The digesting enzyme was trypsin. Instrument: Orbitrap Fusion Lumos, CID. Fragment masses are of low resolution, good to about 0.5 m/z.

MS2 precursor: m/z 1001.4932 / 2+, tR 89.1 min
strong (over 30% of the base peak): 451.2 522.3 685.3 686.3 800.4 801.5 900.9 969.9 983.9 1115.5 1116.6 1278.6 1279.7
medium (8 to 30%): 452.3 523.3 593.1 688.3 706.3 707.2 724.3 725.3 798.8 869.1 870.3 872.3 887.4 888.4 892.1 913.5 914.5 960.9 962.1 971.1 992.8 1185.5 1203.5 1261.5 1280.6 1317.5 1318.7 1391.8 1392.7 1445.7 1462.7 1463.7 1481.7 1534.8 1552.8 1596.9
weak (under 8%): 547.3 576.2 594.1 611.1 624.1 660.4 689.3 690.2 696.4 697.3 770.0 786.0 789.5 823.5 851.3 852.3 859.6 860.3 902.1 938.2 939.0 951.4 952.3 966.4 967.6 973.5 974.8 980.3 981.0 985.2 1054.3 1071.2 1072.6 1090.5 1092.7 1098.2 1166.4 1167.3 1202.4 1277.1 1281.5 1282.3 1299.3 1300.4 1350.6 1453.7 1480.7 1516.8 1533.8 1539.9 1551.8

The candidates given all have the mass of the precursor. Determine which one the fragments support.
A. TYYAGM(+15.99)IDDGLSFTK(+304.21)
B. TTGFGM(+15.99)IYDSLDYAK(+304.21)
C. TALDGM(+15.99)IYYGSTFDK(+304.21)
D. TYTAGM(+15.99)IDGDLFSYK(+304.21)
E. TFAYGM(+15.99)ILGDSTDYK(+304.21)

The answer is B, TTGFGM(+15.99)IYDSLDYAK(+304.21). Matching the b and y ions to the spectrum gives 9 for A, 21 for B, 4 for C, 5 for D and 7 for E.

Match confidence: 0.99
Annotation:
451.2 y1
452.3 y1 isotope
522.3 y2
523.3 y2 isotope
593.1 b6-H2O
594.1 b6-H2O isotope
611.1 b6
685.3 y3
686.3 y3 isotope
706.3 b7-H2O
724.3 b7
770.0 y10++
798.8 y11++
800.4 y4
801.5 y4 isotope
887.4 b8
900.9 y13++
913.5 y5
914.5 y5 isotope
1115.5 y7
1116.6 y7 isotope
1202.4 b11
1261.5 y8-NH3
1278.6 y8
1317.5 b12
1391.8 y9
1480.7 b13